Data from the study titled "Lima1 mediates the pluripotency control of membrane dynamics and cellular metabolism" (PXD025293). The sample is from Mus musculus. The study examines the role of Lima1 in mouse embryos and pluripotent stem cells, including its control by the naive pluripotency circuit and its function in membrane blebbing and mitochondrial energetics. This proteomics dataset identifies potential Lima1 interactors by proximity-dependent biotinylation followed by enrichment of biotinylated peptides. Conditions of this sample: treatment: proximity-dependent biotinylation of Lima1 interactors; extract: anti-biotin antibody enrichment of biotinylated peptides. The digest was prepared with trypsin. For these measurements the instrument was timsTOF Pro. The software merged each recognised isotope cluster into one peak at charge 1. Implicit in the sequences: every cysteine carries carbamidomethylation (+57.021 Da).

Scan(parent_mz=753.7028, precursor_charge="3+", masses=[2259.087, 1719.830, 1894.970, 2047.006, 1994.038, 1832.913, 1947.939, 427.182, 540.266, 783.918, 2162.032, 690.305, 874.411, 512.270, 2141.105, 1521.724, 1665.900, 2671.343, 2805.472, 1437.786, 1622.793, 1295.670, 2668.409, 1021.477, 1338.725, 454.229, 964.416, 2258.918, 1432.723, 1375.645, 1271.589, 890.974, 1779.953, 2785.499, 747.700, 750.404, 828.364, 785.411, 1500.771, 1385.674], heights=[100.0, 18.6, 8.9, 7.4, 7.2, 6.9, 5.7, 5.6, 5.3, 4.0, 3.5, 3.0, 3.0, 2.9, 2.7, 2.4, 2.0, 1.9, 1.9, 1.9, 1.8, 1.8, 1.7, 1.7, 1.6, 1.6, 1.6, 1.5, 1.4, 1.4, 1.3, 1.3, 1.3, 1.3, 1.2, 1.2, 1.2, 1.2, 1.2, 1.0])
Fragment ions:
690.305	y6
964.416	y8
1271.589	y11
1521.724	y13
1719.830	y15
1832.913	y16
1947.939	y17
2047.006	y18
2162.032	y19
427.182	b4
540.266	b5
1295.670	b12
1432.723	b13
512.270	a5
747.700	parent-H2O+++
2259.087	parent
Shortlist: {"PDVDLPTHLGLHHHGEEAER": "very high, 99%"}
PTMs: none
Intensity explained: 76%
Cleavages seen: 10 of 19
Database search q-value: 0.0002
Protein: RNA polymerase II-associated protein 1 (Rpap1, Q80TE0)
Location: 384-403
Organism: Mus musculus
Cleavage: one end was not made by the enzyme
Residues whose order the peaks leave open: P6-T7, H8-L9, G10-H12, G15-R20